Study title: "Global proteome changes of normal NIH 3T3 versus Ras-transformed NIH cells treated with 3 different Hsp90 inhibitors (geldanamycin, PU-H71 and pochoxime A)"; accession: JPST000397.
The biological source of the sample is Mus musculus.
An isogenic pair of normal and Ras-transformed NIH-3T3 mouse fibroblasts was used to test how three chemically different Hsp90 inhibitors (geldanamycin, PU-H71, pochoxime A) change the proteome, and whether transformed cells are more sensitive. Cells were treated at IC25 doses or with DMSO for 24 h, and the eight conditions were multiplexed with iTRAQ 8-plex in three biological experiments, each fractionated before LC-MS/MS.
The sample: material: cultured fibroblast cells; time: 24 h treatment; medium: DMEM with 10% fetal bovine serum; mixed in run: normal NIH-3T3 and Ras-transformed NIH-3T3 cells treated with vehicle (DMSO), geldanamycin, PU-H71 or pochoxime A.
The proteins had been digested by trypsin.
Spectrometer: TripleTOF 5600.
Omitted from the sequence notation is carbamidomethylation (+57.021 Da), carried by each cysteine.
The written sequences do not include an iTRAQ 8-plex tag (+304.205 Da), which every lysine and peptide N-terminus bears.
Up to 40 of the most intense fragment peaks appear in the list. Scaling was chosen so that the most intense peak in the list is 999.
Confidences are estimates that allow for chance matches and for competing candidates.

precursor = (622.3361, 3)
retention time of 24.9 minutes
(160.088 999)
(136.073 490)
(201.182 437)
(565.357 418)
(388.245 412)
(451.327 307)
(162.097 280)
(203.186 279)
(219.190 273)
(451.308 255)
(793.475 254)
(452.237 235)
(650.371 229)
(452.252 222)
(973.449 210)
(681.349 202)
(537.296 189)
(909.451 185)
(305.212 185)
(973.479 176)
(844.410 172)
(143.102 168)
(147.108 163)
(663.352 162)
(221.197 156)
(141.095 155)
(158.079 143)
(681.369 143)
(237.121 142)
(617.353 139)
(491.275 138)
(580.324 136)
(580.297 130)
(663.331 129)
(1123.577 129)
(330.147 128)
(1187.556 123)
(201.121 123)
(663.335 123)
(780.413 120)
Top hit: M[Oxidation]QTYEVDLNK [99%]
PTMs: oxidation on M1 | Formula: C67[13C]14H133N19[15N]2O26S | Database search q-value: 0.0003 | Residues the ladder does not order: none
Fragment assignments:
451.327,y1
565.357,y2
793.475,y4
452.252,b1
580.297,b2
681.349,b3
844.410,b4
973.449,b5
1187.556,b7
617.353,b3-CH4SO
663.352,b3-H2O
780.413,b4-CH4SO
909.451,b5-CH4SO
136.073,imm Y
305.212,intact tag